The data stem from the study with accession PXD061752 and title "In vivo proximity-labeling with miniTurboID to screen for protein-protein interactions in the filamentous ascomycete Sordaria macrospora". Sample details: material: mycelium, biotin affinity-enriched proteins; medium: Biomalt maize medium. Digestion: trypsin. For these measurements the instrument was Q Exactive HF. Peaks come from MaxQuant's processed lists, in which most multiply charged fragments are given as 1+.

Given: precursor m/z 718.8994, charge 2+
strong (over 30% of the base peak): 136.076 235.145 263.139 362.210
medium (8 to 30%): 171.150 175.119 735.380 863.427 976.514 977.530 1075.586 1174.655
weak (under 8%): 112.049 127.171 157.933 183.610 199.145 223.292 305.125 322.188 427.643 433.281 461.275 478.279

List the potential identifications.
YVVVLQQEGVFR (99%)

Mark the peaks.
175.119 y1; 322.188 y2; 478.279 y4; 735.380 y6; 863.427 y7; 976.514 y8; 1075.586 y9; 1174.655 y10; 263.139 b2; 362.210 b3; 461.275 b4; 235.145 a2; 433.281 a4; 171.150 internal-VV-CO; 199.145 internal-VV; 136.076 immonium Y

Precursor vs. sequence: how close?
Against the calculated m/z of 718.8985, the error is +1.3 ppm.

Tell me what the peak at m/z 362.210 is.
The signal at m/z 362.210 corresponds to b3, namely the first 3 residues (YVV), charge 1+.

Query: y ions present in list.
y1, y2, y4, y6, y7, y8, y9 and y10.

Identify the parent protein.
phosphoinositide 5-phosphatase (SMACR_04575, A0A8S9A3I8), residues 493 to 504.